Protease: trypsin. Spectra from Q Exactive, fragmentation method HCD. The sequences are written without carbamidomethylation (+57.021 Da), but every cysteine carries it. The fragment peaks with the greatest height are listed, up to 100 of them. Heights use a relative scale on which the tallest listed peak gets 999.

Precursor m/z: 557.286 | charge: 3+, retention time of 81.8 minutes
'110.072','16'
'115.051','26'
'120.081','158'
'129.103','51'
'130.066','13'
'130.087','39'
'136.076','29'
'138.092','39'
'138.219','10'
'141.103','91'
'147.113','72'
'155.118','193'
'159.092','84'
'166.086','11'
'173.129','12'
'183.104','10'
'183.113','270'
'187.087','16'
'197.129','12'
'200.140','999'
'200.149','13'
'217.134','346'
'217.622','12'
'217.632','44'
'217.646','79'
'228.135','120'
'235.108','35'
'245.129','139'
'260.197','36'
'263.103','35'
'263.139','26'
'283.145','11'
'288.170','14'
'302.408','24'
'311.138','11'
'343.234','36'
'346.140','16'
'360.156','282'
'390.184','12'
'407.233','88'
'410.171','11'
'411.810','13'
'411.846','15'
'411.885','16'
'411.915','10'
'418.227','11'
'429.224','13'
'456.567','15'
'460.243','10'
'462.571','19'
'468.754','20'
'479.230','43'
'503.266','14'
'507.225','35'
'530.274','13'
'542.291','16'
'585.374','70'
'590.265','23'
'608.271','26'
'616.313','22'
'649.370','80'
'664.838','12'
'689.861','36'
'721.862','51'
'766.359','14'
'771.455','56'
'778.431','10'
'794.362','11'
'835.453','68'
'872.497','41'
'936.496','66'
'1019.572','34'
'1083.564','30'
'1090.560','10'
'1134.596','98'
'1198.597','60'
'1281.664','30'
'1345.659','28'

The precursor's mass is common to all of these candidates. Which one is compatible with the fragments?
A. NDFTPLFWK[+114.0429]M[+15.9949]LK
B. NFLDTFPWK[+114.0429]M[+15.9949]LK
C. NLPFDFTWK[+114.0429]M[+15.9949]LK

NLPFDFTWK[+114.0429]M[+15.9949]LK, choice C. Matches among the b and y ions: 6 for A, 6 for B and 14 for C.

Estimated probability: 0.99
Ion assignments:
mz,ion
147.113,y1
260.197,y2
407.233,y3
649.370,y4
835.453,y5
418.227,y5++
936.496,y6
468.754,y6++
1083.564,y7
542.291,y7++
1198.597,y8
1345.659,y9
721.862,y10++
228.135,b2
129.103,y1-H2O
130.087,y1-NH3
343.234,y3-CH4SO
585.374,y4-CH4SO
771.455,y5-CH4SO
872.497,y6-CH4SO
460.243,y6-NH3++
1019.572,y7-CH4SO
1134.596,y8-CH4SO
1281.664,y9-CH4SO
689.861,y10-CH4SO++
200.140,a2
217.134,int. PF-CO
235.108,int. FD-CO
245.129,int. PF
263.103,int. FD
360.156,int. PFD
390.184,int. K[+114.0429]M[+15.9949]
410.171,int. FDF
429.224,int. WK[+114.0429]
503.266,int. K[+114.0429]M[+15.9949]L
507.225,int. PFDF
530.274,int. TWK[+114.0429]
608.271,int. PFDFT
120.081,immonium F
159.092,immonium W